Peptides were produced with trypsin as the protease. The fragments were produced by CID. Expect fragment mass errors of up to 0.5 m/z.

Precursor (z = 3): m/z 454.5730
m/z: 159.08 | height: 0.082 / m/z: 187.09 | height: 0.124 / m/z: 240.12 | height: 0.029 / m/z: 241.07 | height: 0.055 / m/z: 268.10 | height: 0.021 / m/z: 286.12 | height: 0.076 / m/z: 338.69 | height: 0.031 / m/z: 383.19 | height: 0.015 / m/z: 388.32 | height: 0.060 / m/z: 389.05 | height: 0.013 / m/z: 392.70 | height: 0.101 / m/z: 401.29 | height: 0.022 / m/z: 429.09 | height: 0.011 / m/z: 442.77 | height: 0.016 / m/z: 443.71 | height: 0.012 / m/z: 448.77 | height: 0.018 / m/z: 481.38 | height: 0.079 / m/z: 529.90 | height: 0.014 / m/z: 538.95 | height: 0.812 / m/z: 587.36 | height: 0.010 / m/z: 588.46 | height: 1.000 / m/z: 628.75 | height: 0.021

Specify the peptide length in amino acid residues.
The peptide has 9 residues.

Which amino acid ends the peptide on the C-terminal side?
Lysine, K.

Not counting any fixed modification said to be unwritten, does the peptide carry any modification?
Yes, report a TMT 6/10/11-plex tag on K9.

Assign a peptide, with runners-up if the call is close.
1. DAVDWVHYK(tmt) (confidence 99%)

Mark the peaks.
338.69 → y3^2+ +HYK(tmt)
388.32 → y4^2+ +V
481.38 → y5^2+ +W
538.95 → y6^2+ +D
588.46 → y7^2+ +V
392.70 → y7^3+
187.09 → b2 +DA
286.12 → b3 +V
401.29 → b4 +D
268.10 → b3-H2O
159.08 → imm W

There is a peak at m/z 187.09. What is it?
For m/z 187.09, the assignment is b2: the first 2 residues (DA), charge 1+.

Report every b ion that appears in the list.
b2, b3 and b4.

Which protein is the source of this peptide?
Cytosolic purine 5'-nucleotidase (NT5C2, P49902, Homo sapiens), residues 203 to 211 (shared; other genes: 1).